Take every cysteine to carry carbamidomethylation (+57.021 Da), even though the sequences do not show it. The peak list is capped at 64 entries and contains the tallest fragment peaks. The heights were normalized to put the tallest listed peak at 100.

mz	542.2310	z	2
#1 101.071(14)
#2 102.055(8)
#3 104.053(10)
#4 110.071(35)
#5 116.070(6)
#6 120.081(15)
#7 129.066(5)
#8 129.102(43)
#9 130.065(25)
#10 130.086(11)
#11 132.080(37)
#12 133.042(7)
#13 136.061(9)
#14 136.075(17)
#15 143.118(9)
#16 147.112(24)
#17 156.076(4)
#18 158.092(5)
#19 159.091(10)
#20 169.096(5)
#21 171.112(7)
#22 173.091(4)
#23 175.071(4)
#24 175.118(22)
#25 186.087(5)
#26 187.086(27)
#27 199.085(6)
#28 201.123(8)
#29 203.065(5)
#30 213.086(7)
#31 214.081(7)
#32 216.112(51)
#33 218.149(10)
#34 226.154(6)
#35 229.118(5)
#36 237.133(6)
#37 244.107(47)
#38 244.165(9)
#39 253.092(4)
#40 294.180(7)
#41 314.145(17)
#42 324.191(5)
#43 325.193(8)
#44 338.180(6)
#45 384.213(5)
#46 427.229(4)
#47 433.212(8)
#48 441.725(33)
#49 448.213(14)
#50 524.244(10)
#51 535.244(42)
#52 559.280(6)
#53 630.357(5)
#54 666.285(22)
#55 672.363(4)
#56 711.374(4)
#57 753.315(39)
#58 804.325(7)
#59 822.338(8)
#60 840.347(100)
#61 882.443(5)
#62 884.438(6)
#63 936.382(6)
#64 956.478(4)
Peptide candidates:
1. GWSSMSGSER (almost certain, 99%)
PTMs: none | Chemical formula: C43H66N14O17S | Mass error: +2.2 ppm | Explained intensity: 42% | Protein: 4-trimethylaminobutyraldehyde dehydrogenase-like (LOC116300320, A0A6P8IE98) | Residues: 88-97 | Measured neutral mass: 1082.447 Da | Residues whose order the peaks leave open: G1-W2, G7-E9
Fragment ions: 175.118 y1, 448.213 y4, 535.244 y5, 666.285 y6, 753.315 y7, 840.347 y8, 244.107 b2, 158.092 y1-NH3, 822.338 y8-H2O, 216.112 a2, 175.071 int SS, 102.055 imm. E, 104.053 imm. M, 159.091 imm. W

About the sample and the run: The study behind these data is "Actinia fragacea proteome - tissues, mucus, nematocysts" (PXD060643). Sample from Actinia fragacea. The sample: extract: SDT buffer protein extract, trypsin digest. Digested with trypsin. Analysis was carried out on Q Exactive HF.